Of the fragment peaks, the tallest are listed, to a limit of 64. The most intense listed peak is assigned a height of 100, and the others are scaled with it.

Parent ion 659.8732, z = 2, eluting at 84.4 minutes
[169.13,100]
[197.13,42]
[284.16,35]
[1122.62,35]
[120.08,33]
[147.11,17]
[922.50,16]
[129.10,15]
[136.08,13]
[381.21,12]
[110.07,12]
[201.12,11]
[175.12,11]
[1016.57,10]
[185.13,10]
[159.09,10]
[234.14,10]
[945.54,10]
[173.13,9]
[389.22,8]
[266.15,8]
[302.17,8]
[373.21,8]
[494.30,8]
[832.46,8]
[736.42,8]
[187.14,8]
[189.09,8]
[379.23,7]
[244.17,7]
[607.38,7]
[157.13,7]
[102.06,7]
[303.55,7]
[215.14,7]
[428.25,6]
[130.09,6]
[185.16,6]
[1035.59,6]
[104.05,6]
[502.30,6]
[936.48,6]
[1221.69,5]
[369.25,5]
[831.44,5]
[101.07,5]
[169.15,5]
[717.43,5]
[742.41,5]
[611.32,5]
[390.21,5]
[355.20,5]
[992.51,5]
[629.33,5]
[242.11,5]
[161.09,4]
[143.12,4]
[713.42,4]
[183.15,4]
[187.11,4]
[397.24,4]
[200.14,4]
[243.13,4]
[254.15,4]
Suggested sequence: PVSLWELLFSK
Chance of being right: 99%
Elemental formula: C65H99N13O16; Precursor error: -1.1 ppm; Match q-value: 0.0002; Protein: Epiplakin 1 (EPPK1, A0A3Q1LMV9); Residues: 507-517; Taxon: Bos taurus
Peak assignments:
169.13,a2
197.13,b2
284.16,b3
1122.62,y9
120.08,immonium F
147.11,y1
922.50,y7
129.10,y1-H2O
381.21,y3
201.12,SL internal
159.09,immonium W
234.14,y2
173.13,SL-CO internal
266.15,b3-H2O
494.30,y4
736.42,y6
379.23,b4-H2O
607.38,y5
102.06,immonium E
215.14,EL-CO internal
130.09,y1-NH3
1035.59,y8
1221.69,y10
369.25,a4
187.11,VS internal
397.24,b4
243.13,EL internal

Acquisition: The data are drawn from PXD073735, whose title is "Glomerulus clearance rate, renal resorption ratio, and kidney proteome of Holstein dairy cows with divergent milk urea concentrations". The sample originates from Bos taurus. Enzyme used for proteolysis: trypsin. Source instrument: Q Exactive HF.